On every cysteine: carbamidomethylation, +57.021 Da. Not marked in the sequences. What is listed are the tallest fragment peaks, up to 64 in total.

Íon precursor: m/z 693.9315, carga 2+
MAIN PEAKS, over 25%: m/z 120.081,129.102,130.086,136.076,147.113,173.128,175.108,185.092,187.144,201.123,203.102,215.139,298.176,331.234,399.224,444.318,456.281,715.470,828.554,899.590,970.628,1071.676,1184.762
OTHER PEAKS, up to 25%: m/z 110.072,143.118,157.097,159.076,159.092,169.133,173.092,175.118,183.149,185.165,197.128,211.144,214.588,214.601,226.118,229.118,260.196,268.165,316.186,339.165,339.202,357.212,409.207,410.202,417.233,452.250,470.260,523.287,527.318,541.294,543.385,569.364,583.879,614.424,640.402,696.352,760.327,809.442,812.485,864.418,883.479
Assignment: TTLTAAITAVLALK
Reliability: confident
Mods: none
Error: -0.7 ppm
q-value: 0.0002
Order not shown by the fragments: none
Annotated peaks: y1-H2O (129.102), y1-NH3 (130.086), y1 (147.113), int. TA (173.092), a2 (175.108), b2-H2O (185.092), int. TL-CO (187.144), int. TL-H2O (197.128), b2 (203.102), int. TL (215.139), y2 (260.196), b3-H2O (298.176), b3 (316.186), y3 (331.234), int. LTAA (357.212), b4-H2O (399.224), b4 (417.233), y4 (444.318), b5-H2O (470.260), b6-H2O (541.294), y5 (543.385), y12-H2O++ (583.879), y6 (614.424), y7 (715.470), y8 (828.554), y9 (899.590), y10 (970.628), y11 (1071.676), y12 (1184.762)

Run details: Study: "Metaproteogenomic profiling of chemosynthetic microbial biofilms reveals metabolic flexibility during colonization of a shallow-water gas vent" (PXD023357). Experimental condition: organism: microbial mat metagenome (Epsilon- and Gammaproteobacteria); material: filamentous microbial biofilm; setting: shallow-water marine gas vent, about 3 m depth; extract: total protein, Laemmli buffer and urea, in-gel trypsin digest; method: label-free nanoLC-MS/MS, C18, Q Exactive HF, data-dependent acquisition. Digestion protease: trypsin.